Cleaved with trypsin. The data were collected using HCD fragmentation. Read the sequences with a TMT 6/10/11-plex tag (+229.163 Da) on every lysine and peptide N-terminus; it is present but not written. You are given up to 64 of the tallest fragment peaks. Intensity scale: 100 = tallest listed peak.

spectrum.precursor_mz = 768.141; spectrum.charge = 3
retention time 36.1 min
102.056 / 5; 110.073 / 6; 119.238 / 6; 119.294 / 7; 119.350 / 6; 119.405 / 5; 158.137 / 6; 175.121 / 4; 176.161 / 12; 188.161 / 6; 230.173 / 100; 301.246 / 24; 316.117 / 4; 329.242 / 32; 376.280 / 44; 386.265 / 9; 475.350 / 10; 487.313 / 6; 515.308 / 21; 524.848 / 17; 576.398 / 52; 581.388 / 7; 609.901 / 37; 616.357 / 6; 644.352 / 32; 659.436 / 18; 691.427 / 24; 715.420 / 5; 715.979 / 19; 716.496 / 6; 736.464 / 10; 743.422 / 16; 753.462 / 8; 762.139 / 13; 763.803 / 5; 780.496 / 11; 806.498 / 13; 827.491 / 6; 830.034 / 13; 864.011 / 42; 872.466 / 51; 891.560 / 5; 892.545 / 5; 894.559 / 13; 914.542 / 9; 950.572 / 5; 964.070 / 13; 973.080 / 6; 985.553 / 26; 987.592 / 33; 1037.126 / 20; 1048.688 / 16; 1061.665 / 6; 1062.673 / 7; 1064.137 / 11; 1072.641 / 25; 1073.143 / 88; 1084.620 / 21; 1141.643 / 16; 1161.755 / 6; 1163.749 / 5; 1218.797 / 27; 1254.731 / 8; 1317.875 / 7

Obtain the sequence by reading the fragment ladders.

The neutral mass is 2301.401 Da for the 3+ precursor at m/z 768.141.

The y ions, taken from the C-terminus, build up from water plus a proton (19.018):
y1 376.280: +357.262 = K(+229.16)
y2 475.350: +99.070 = V
y3 576.398: +101.048 = T
y4 691.427: +115.029 = D
y5 1048.688: +357.261 = K(+229.16)
y7 1218.797: +170.109 = perhaps A + V, or G + L/I (order unknown)
y8 1317.875: +99.078 = V
Interval from the last y ion to the full peptide (MH+): 984.53 = a gap of unknown composition

Reading from the N-terminal end, the b series starts at a proton (1.007):
b1 329.242: +328.235 = V with the terminal +229.16
b2 386.265: +57.023 = G
b3 515.308: +129.043 = E
b4 644.352: +129.044 = E
b5 743.422: +99.070 = V
b6 872.466: +129.044 = E
b7 985.553: +113.087 = L/I
b8 1084.620: +99.067 = V
b9 1141.643: +57.023 = G
b10 1254.731: +113.088 = L/I

The peptide in the match is VGEEVEIVGIKDTVK, at 2301.376 Da by calculation. Note that the steps do not separate L from I.

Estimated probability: 99%
Fragment ions: 230.173 -> cleaved tag; 576.398 -> y(3); 872.466 -> b(6); 376.280 -> y(1); 864.011 -> b(12)++; 609.901 -> y(7)++; 987.592 -> y(14)++; 644.352 -> b(4); 329.242 -> b(1); 1218.797 -> y(7); 985.553 -> b(7); 301.246 -> a(1); 691.427 -> y(4); 515.308 -> b(3); 1084.620 -> b(8); 715.979 -> y(9)++; 659.436 -> y(8)++; 524.848 -> y(5)++; 743.422 -> b(5); 1048.688 -> y(5); 1141.643 -> b(9); 806.498 -> b(11)++; 894.559 -> y(12)++; 830.034 -> y(11)++; 964.070 -> b(14)++; 762.139 -> prec-H2O+++; 780.496 -> y(10)++; 475.350 -> y(2); 386.265 -> b(2); 914.542 -> b(13)++; 1254.731 -> b(10); 1317.875 -> y(8); 581.388 -> y(6)++; 616.357 -> a(4); 487.313 -> a(3); 950.572 -> y(13)-NH3++; 102.056 -> imm(E); 316.117 -> internal-GEE